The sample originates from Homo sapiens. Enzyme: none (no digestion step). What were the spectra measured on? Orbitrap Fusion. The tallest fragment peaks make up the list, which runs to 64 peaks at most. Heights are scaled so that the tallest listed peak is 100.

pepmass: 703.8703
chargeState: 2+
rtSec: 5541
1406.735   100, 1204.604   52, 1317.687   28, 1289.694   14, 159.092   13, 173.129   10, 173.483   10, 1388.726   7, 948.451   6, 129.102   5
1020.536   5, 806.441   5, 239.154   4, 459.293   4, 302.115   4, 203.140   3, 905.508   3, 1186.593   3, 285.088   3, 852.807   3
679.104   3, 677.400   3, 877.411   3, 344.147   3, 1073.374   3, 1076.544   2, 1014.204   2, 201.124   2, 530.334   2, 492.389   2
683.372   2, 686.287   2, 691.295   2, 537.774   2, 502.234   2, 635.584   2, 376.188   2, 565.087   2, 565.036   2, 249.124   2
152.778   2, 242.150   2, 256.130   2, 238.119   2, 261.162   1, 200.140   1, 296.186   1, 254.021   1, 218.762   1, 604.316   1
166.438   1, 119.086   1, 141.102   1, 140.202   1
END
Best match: SLWDVEFAKQLA, 99%
Error: +1.3 ppm | Explained intensity: 79% | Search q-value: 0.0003 | Species: Homo sapiens | Measured neutral mass: 1405.726 Da | Order not shown by the fragments: S1-L2
Labelled peaks:
- W immonium, 159.092
- a2, 173.129
- internal-AK, 200.140
- b2, 201.124
- y2, 203.140
- internal-QL, 242.150
- internal-WD, 302.115
- internal-DVE, 344.147
- internal-VEF, 376.188
- y4, 459.293
- b4, 502.234
- y5, 530.334
- y6, 677.400
- y7, 806.441
- b7, 877.411
- y8, 905.508
- b8, 948.451
- y9, 1020.536
- b9, 1076.544
- b10-18, 1186.593
- b10, 1204.604
- a11, 1289.694
- b11, 1317.687
- p, 1406.735